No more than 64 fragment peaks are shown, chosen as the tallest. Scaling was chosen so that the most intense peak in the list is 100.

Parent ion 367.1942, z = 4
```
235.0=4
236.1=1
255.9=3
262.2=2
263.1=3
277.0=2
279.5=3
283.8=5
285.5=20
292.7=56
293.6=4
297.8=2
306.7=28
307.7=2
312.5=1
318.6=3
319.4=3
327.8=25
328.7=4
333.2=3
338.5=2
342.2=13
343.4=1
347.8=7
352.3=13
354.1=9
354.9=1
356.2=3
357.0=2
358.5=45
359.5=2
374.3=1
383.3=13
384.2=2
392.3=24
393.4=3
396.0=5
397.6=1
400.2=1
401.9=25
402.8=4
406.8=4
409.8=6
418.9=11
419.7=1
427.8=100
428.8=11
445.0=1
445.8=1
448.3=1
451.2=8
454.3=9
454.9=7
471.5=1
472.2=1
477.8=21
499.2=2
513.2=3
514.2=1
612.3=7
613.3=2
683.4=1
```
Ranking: {"DFHIVAETGIHAR": "confident, 99%"}
Modifications: none; Chemical formula: C65H100N20O19; Matched intensity: 52%; Bond coverage: 7 of 12; Order not shown by the fragments: H3-I4, T8-I10, H11-R13
Fragment ions:
263.1 b2
285.5 y8^3+
306.7 b5^2+
327.8 y6^2+
342.2 b6^2+
383.3 y3
384.2 y3 M+1
392.3 y7^2+
406.8 b7^2+
418.9 y8-H2O^2+
427.8 y8^2+
451.2 y12^3+
477.8 y9^2+
513.2 b4
514.2 b4 M+1
612.3 b5
613.3 b5 M+1

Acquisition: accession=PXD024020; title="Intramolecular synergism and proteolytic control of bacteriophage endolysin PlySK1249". Species in the dataset: Streptococcus agalactiae FSL S3-026 and Streptococcus dysgalactiae subsp. equisimilis SK1249. The study examines how the multidomain architecture of the Streptococcus dysgalactiae phage endolysin PlySK1249 (amidase, LysM binding and CHAP endopeptidase domains) contributes to lysis and how host cell wall proteases cleave it. LC-MS/MS was used for three purposes: peptidoglycan digests from the full enzyme and truncated constructs, gel bands of proteolysed endolysin, and size-exclusion fractions of a cell wall protein extract, to identify the proteases. Protease for the digest: trypsin. Expect fragment mass errors of up to 0.5 m/z.